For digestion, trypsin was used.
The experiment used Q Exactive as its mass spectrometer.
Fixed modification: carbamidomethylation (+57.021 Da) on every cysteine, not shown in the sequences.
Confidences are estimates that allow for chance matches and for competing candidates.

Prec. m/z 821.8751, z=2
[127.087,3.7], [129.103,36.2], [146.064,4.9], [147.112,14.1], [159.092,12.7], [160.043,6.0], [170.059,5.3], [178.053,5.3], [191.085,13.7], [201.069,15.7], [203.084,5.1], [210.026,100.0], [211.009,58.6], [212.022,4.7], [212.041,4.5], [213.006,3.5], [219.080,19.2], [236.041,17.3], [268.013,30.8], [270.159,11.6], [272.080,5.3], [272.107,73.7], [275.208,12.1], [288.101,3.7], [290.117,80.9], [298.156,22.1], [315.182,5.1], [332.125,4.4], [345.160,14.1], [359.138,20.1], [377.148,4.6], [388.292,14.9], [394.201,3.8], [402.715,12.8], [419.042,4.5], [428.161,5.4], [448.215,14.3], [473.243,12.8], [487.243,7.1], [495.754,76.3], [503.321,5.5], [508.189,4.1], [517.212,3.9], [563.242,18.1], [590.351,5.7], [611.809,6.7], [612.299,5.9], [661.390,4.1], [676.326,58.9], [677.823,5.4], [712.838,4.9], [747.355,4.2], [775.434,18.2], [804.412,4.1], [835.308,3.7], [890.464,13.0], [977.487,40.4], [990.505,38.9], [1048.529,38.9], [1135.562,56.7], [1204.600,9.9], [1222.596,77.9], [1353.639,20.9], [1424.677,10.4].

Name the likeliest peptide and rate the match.
  MSAMSSASDNASDLKK (confident)

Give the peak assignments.
- y1-H2O, 129.103
- y1, 147.112
- a2, 191.085
- b2-H2O, 201.069
- AM internal, 203.084
- b2, 219.080
- b3-H2O, 272.107
- y2, 275.208
- b3, 290.117
- SAMS internal, 377.148
- y3, 388.292
- y4, 503.321
- b5, 508.189
- y5, 590.351
- y12++, 611.809
- y6, 661.390
- y14++, 712.838
- y15-H2O++, 747.355
- y7, 775.434
- y8, 890.464
- y9, 977.487
- y10, 1048.529
- y11, 1135.562
- y12-H2O, 1204.600
- y12, 1222.596
- y13, 1353.639
- y14, 1424.677

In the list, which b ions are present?
b2, b3 and b5.